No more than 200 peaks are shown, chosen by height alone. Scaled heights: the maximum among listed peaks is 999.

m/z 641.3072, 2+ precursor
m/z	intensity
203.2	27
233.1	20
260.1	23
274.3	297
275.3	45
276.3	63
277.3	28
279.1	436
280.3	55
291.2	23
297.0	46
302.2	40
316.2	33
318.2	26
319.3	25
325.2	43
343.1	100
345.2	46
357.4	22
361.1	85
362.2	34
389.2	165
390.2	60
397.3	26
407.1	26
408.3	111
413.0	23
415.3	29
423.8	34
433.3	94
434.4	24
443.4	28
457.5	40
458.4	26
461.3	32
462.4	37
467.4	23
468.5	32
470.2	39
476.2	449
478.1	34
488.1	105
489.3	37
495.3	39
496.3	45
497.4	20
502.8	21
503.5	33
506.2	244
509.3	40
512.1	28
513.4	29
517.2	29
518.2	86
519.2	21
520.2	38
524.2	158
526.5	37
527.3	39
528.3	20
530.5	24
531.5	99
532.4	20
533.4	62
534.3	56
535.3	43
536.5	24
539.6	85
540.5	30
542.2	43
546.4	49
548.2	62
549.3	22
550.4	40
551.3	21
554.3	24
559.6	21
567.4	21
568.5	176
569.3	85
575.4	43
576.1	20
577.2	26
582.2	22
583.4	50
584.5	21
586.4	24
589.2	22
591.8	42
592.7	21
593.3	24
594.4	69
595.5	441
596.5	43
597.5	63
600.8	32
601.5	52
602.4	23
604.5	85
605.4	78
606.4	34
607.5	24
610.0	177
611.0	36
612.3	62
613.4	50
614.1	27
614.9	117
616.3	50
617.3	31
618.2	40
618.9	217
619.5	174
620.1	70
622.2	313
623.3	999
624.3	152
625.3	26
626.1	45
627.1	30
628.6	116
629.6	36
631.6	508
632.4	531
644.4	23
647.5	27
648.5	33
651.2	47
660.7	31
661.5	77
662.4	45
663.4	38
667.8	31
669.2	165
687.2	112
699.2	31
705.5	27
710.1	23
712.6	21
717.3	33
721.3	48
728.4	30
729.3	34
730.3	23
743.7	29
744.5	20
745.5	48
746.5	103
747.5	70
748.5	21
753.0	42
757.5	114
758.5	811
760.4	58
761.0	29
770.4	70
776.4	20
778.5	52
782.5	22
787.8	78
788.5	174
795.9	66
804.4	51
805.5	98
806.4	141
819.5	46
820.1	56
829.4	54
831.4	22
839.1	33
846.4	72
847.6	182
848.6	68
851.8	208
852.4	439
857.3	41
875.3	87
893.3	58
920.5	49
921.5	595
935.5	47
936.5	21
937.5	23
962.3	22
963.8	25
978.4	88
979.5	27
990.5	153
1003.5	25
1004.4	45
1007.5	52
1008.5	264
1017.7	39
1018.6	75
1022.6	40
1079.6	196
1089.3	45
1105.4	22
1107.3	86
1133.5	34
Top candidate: SDGTYYLSDVR(+6.02), 0.99
Formula: C49[13C]6H82N14O21
Mass error: +1.4 ppm
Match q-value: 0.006
Protein's organism: Saccharomyces cerevisiae
Observed mass: 1280.600 Da
Fragment assignments: 595.5 y5; 758.5 y6 +Y; 921.5 y7 +Y; 1079.6 y9 +GT; 203.2 b2 +SD; 260.1 b3 +G; 361.1 b4 +T; 524.2 b5 +Y; 687.2 b6 +Y; 506.2 b5-H2O; 632.4 precursor-H2O++; 596.5 y5 13C

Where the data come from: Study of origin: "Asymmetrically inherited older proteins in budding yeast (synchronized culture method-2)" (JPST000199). Sample source (organism): Saccharomyces cerevisiae. Recorded for this sample: run type: fraction series; material: daughter cells; time: one synchronized cell cycle from virgin G1 cells; fraction: 2. The proteins underwent trypsin digestion. Spectra were acquired on LTQ Orbitrap. Fragment masses are of low resolution, good to about 0.5 m/z.